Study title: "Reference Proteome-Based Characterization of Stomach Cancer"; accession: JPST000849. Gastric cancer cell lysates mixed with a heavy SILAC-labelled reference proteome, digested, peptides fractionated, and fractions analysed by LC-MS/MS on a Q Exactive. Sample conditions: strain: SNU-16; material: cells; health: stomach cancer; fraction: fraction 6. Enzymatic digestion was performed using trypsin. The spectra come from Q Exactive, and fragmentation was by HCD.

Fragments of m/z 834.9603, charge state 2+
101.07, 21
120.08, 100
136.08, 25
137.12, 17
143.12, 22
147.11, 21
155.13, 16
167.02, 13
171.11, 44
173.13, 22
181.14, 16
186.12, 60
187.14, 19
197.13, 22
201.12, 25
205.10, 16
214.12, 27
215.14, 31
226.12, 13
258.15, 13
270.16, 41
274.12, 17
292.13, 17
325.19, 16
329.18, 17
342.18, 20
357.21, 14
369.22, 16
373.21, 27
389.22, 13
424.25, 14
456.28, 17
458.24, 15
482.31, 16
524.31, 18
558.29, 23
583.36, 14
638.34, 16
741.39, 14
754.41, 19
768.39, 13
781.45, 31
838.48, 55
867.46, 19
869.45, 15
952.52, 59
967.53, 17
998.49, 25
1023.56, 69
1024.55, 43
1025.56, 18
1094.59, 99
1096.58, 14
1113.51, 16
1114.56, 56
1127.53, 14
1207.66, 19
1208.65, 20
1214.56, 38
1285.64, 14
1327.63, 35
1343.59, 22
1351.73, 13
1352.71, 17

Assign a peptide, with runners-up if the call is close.
VAFGSLAANGPTTLVDK[Label:13C(6)15N(2)]
ID confidence: 99%

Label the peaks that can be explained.
120.08 is imm. F; 137.12 is y(1)-H2O; 143.12 is a(2); 155.13 is y(1); 171.11 is b(2); 258.15 is internal-GSL; 270.16 is y(2); 274.12 is internal-FGS-H2O; 292.13 is internal-FGS; 329.18 is internal-GSLA; 369.22 is y(3); 482.31 is y(4); 583.36 is y(5); 741.39 is y(15)-NH3++; 781.45 is y(7); 838.48 is y(8); 952.52 is y(9); 1023.56 is y(10); 1094.59 is y(11); 1207.66 is y(12); 1351.73 is y(14)

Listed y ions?
y1, y2, y3, y4, y5, y7, y8, y9, y10, y11, y12 and y14.

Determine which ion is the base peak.
The ion at m/z 120.08 is imm. F, corresponding to the immonium ion of phenylalanine.

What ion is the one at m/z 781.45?
mz=781.45; ion=y(7); description=the last 7 residues (PTTLVDK), charge 1+